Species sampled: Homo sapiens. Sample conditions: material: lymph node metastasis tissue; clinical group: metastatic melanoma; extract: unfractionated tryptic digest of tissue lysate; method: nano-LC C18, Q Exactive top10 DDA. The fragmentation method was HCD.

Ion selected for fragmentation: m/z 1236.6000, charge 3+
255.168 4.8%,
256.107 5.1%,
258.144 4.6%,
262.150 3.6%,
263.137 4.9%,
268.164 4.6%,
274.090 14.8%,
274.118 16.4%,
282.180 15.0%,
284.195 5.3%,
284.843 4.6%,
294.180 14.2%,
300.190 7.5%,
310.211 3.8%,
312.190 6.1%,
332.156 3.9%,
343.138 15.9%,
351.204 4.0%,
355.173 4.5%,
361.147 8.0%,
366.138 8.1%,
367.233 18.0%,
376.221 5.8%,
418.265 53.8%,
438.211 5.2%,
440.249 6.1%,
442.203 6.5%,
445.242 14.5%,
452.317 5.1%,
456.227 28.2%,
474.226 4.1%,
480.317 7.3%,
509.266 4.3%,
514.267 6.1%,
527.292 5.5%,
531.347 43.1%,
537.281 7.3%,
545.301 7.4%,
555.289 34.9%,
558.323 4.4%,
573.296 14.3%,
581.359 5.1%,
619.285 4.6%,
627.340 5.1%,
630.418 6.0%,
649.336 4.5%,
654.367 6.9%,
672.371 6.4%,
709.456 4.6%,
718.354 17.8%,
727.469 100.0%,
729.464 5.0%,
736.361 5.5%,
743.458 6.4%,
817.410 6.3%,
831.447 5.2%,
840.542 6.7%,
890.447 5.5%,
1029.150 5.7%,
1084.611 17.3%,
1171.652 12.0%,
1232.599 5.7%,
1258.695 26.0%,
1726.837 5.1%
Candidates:
#1 SWSLVYLPTIQSC(+57.02)WNYGFSC(+57.02)SSDELPVLGLTK	very likely
Modified residues: carbamidomethylation on C13 and carbamidomethylation on C20
Formula: C169H251N39O51S2
Theoretical neutral mass: 3706.7688 Da
Precursor error: +2.5 ppm
From protein: Galectin-3-binding protein (LGALS3BP, Q08380)
Species: Homo sapiens
Fragment assignments:
727.469 → y7
418.265 → y4
531.347 → y5
555.289 → b5-H2O
456.227 → b4-H2O
1258.695 → y12
367.233 → int PVLG
718.354 → b6-H2O
1084.611 → y10
274.118 → b2
343.138 → b3-H2O
282.180 → int SLV-H2O
573.296 → b5
294.180 → int LPT-H2O
1171.652 → y11
361.147 → b3
300.190 → int SLV
545.301 → a5
480.317 → int PVLGL
840.542 → y8
440.249 → int PTIQ
312.190 → int LPT
630.418 → y6
376.221 → int LVY
736.361 → b6
284.195 → int LGL
831.447 → b7-H2O
256.107 → b2-H2O
581.359 → int PVLGLT
263.137 → int VY
709.456 → y7-H2O
474.226 → b4
310.211 → int LPV